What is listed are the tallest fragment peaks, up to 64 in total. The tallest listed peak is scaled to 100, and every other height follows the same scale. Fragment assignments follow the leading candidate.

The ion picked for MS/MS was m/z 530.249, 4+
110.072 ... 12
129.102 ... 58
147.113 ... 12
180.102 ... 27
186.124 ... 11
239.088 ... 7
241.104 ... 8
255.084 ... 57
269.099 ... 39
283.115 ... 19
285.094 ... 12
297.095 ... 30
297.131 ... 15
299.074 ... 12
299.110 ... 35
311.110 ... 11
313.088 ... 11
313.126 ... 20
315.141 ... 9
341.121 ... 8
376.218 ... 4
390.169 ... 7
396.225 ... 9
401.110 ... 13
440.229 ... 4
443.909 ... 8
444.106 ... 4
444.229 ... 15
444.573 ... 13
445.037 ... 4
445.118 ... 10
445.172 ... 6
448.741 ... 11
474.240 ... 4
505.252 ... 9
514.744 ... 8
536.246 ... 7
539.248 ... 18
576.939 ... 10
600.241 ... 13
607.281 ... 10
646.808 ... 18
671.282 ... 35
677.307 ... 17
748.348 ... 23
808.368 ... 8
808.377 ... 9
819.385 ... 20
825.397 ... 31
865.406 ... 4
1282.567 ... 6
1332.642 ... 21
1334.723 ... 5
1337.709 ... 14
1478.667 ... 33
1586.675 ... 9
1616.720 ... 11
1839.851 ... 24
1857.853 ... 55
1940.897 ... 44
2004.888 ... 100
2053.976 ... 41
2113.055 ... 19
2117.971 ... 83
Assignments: {"y1 +K": 147.113, "y4 +TGA": 376.218, "y5 +E": 505.252, "y7 +GD": 677.307, "y8 +A": 748.348, "y9 +A": 819.385, "y10++ +K": 474.240, "y15++": 646.808, "y17 +GE": 1478.667, "y18++ +H": 808.368, "y18+++": 539.248, "y19+++ +L": 576.939, "y20 +E": 1857.853, "y21 +M[+15.9949]": 2004.888, "b3 +LM[+15.9949]E": 390.169, "y1-H2O": 129.102, "y4-NH3++": 180.102, "y20-H2O": 1839.851, "y21-CH4SO": 1940.897, "b13-NH3": 1282.567, "precursor": 2117.971, "imm H": 110.072}
Leading candidate: LM[+15.9949]ELHGEGGSSGKAAGDETGAK 99%
Chemical formula: C85H140N26O35S; Monoisotopic mass: 2116.9695 Da; Explained intensity: 48%; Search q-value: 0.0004; Order not fixed by the main ion series: G6-E7, G8-G12, G16-D17, T19-A21

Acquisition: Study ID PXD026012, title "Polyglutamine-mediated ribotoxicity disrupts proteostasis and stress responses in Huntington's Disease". The study covers Homo sapiens and Mus musculus. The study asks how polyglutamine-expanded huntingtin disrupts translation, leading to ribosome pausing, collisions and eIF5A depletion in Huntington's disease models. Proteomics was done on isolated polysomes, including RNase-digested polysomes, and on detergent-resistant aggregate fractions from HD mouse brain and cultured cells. The sample: method: HCD, Orbitrap MS/MS peak list (MaxQuant). The digesting enzyme was trypsin. Peaks come from MaxQuant's processed lists, in which most multiply charged fragments are given as 1+.